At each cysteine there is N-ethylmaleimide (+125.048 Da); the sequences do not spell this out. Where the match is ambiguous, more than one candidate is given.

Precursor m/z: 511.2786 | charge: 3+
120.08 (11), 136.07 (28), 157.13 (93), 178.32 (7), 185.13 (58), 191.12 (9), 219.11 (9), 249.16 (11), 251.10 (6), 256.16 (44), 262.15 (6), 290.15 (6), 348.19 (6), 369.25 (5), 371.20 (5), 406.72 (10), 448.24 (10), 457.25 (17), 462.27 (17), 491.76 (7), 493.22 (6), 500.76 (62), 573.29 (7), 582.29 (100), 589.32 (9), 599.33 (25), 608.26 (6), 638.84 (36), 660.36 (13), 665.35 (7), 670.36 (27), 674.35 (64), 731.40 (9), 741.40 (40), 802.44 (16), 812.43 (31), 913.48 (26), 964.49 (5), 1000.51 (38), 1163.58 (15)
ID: ALALYSTAAAHSLSR - 99%
Modifications: none
Calculated mass: 1530.8154 Da
Intensity explained: 87%
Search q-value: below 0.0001
Measured neutral mass: 1530.814 Da
Residues the ladder does not order: A1-L2, S12-L13, S14-R15
Peaks accounted for: 136.07 imm Y | 157.13 a2 | 185.13 b2 | 251.10 internal YS | 256.16 b3 | 262.15 y2 | 348.19 internal ALY | 369.25 b4 | 371.20 y7^2 | 406.72 y8^2 | 448.24 y9-H2O^2 | 457.25 y9^2 | 462.27 y4 | 491.76 y10-H2O^2 | 500.76 y10^2 | 573.29 y11-H2O^2 | 582.29 y11^2 | 599.33 y5 | 638.84 y12^2 | 665.35 y13-H2O^2 | 670.36 y6 | 674.35 y13^2 | 741.40 y7 | 812.43 y8 | 913.48 y9 | 1000.51 y10 | 1163.58 y11

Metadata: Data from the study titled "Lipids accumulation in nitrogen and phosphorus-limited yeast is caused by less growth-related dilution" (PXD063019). Species listed for the study: Yarrowia lipolytica and Rhodotorula toruloides. Digestion protease: trypsin. The fragmentation method was HCD.